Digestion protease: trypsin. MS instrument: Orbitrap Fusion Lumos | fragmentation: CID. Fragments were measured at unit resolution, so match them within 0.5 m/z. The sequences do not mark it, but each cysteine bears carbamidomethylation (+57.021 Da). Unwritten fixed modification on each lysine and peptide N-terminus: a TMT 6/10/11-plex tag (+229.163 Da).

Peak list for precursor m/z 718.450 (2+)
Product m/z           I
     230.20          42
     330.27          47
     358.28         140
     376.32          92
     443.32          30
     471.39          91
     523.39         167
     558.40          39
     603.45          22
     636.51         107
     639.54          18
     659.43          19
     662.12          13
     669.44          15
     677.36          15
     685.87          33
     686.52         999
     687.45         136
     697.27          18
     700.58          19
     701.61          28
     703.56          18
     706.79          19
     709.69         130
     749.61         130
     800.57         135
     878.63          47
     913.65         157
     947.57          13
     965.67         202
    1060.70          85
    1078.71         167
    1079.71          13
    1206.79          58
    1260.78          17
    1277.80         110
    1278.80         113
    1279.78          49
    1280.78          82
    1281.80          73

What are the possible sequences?
QISELLFK [99%]

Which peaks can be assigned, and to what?
330.27 → a1
358.28 → b1
376.32 → y1
443.32 → a2
471.39 → b2
523.39 → y2
558.40 → b3
636.51 → y3
669.44 → b4-H2O
709.69 → prec-H2O++
749.61 → y4
800.57 → b5
878.63 → y5
913.65 → b6
965.67 → y6
1060.70 → b7
1078.71 → y7
1079.71 → y7 M+1

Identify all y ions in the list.
y1, y2, y3, y4, y5, y6 and y7.

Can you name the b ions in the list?
b1, b2, b3, b5, b6 and b7.

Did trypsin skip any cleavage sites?
No.